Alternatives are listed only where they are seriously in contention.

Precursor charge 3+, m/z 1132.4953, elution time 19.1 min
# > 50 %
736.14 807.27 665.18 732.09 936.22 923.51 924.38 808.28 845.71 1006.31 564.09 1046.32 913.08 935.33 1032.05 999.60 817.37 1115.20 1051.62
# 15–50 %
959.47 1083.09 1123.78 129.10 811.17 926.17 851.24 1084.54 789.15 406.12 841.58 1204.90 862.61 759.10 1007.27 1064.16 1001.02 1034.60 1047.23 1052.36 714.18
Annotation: 406.12 y4; 564.09 y6 +SA; 665.18 y7 +T; 736.14 y8 +A; 807.27 y9 +A; 935.33 y10 +Q; 1006.31 y11 +A; 1052.36 b9; 1007.27 y11 M+1
Best hit: QQSQNYSESSFVDTSGDQGNTEAQAATSASATK
Confidence: 90%
Not ruled out: nothing close
Modified residues: none; Molecular formula: C136H211N41O61; Monoisotopic mass: 3394.4669 Da; Error: -0.8 ppm; Intensity explained: 27%; Source protein: Modifier of mdg4 (mod(mdg4), Q86B87); Residues: 379-411; Precursor neutral mass: 3394.464 Da; Residues the ladder does not order: Q1-S9, S10-E22, S28-A29, S30-K33

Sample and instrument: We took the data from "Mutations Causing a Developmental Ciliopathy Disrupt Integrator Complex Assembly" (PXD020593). Organisms in this study: Drosophila melanogaster and Homo sapiens. Conditions of this sample: strain: S2. Peptides were generated by digestion with trypsin. Measured on Orbitrap Fusion. Fragment tolerance: 0.5 m/z.